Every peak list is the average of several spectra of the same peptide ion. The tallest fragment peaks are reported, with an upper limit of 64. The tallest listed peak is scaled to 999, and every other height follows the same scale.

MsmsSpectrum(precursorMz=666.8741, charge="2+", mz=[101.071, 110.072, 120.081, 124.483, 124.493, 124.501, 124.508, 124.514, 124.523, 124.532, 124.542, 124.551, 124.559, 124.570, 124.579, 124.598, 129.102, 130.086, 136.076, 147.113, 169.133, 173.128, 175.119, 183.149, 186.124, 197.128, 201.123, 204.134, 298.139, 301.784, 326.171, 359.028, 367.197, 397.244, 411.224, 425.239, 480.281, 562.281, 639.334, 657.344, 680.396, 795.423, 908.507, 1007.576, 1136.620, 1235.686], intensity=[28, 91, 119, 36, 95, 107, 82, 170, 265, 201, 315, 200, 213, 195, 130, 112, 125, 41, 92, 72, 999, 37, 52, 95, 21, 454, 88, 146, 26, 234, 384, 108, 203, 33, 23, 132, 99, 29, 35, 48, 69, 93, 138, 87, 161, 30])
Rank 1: PVEVIDSLLYGK, firm, 99%
Modifications: none; Matched intensity: 54%; Bonds covered: 10 of 11; Protein: PTS system N,N'-diacetylchitobiose-specific EIIB component (chbB, P69795); Residues: 75-86; Species: Escherichia coli; Order taken from the database: S7-L8
Labelled peaks:
169.133: a2+
197.128: b2+
326.171: b3+
367.197: y3+
1136.620: y10+
204.134: y2+
908.507: y8+
425.239: b4+
129.102: y1-H2O+
480.281: y4+
795.423: y7+
136.076: imm Y
201.123: int(SL)
1007.576: y9+
147.113: y1+
680.396: y6+
130.086: y1-NH3+
173.128: int(SL-CO)
397.244: a4+
1235.686: y11+
186.124: y2-H2O+

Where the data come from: The sample analysed here came from Escherichia coli. Fragment ions were generated by HCD.